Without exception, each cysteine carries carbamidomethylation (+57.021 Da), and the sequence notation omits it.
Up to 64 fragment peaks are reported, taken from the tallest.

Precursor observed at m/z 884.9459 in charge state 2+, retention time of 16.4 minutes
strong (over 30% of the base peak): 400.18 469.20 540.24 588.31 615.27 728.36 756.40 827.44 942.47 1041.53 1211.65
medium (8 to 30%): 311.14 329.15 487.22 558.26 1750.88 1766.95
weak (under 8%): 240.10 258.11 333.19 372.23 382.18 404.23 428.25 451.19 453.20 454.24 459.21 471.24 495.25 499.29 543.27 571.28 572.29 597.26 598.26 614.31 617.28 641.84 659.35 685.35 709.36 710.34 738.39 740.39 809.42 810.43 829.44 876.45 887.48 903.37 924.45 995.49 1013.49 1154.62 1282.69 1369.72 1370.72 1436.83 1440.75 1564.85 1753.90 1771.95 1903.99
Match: (fo)-QTAASAGLVDAPAPSAASR
Probability correct: 90%
Competing matches: -
Modifications: formylation on the N-terminus
Calculated monoisotopic mass: 1767.8751 Da
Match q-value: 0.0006
Protein match: Synapsin-2 (Syn2, Q64332)
Protein positions: 94-112
Protein's organism: Mus musculus
Precursor neutral mass: 1767.877 Da
Ions assigned: 333.19 = y3; 404.23 = y4; 588.31 = y6; 659.35 = y7; 756.40 = y8; 1041.53 = y11; 1154.62 = y12; 1211.65 = y13; 1282.69 = y14; 641.84 = y14(2+); 1369.72 = y15; 685.35 = y15(2+); 1440.75 = y16; 258.11 = b2; 329.15 = b3; 400.18 = b4; 487.22 = b5; 558.26 = b6; 615.27 = b7; 728.36 = b8; 827.44 = b9; 942.47 = b10; 1013.49 = b11; 571.28 = y6-17; 738.39 = y8-18; 311.14 = b3-18; 382.18 = b4-18; 469.20 = b5-18; 540.24 = b6-18; 597.26 = b7-18; 598.26 = b7-17; 710.34 = b8-18; 809.42 = b9-18; 924.45 = b10-18; 995.49 = b11-18; 1370.72 = y15 iso1

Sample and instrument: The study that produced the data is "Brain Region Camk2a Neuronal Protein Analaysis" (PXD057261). Derived from Mus musculus. The peptides come from proteins digested with trypsin. Mass spectrometer: timsTOF Pro.